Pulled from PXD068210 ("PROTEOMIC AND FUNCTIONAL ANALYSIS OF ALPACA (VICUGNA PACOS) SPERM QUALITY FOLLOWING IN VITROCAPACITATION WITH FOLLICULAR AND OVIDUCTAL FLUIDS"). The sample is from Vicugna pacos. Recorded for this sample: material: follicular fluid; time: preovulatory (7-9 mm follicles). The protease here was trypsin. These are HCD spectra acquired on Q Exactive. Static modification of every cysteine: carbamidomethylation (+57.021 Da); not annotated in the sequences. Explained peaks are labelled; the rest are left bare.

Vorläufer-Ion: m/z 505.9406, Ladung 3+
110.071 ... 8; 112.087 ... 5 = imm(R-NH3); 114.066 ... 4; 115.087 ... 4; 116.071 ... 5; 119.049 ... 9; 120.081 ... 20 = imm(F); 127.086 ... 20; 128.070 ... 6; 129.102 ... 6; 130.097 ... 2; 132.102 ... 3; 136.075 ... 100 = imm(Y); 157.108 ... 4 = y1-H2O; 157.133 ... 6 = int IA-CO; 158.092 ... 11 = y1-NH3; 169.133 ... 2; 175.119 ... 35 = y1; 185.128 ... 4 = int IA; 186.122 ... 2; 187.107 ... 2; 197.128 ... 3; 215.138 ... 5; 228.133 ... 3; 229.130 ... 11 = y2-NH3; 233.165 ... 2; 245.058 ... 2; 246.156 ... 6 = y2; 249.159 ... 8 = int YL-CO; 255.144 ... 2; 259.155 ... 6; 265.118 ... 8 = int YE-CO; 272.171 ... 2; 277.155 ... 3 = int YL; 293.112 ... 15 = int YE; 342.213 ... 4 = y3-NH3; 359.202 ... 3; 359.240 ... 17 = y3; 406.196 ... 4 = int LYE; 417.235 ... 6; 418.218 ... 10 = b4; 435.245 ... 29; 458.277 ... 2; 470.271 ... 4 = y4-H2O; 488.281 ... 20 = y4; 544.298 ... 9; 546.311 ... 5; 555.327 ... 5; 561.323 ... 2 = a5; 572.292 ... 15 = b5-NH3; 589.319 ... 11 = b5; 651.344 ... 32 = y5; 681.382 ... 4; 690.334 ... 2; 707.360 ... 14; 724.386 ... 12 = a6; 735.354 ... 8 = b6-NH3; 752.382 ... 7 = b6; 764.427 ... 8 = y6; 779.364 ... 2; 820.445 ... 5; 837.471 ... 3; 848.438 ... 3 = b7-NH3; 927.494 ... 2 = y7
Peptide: RFGGK(+43.01)YLYEIAR (0.90)
Modifications: carbamylation on K5
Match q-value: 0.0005
Protein: Albumin (ALB, A0A6I9IHM8)
Taxon: Vicugna pacos
Residues the ladder does not order: R1-G4